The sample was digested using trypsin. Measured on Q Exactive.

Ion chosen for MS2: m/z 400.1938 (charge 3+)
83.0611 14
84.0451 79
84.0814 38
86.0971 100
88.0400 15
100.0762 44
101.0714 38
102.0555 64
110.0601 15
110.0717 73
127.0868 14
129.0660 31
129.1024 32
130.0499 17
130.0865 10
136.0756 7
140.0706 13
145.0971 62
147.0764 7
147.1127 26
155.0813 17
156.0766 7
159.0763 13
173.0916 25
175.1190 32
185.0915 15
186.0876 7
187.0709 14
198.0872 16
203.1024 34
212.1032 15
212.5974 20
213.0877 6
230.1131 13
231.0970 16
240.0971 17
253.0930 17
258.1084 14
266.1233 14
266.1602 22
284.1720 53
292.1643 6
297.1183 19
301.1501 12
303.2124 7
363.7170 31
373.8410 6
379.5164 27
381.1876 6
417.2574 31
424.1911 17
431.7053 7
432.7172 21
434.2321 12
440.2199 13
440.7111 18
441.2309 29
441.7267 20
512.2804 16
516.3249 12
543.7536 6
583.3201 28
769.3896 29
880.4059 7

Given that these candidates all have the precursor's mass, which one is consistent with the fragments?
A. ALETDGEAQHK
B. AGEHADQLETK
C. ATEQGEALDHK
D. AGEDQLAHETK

ATEQGEALDHK, listed as C. b and y ions that find a matching peak: 2 for A, 4 for B, 7 for C and 3 for D.

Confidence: 99%
Ions assigned:
147.1127 y1
284.1720 y2
512.2804 y4
583.3201 y5
292.1643 y5(2+)
769.3896 y7
173.0916 b2
129.1024 y1-18
130.0865 y1-17
266.1602 y2-18
381.1876 y3-18
880.4059 y8-17
440.2199 y8-18(2+)
440.7111 y8-17(2+)
155.0813 b2-18
145.0971 a2
240.0971 GEA-18 internal
258.1084 GEA internal
84.0451 immonium E-18
84.0814 immonium K-17
86.0971 immonium L/I
88.0400 immonium D
101.0714 immonium Q
102.0555 immonium E
110.0717 immonium H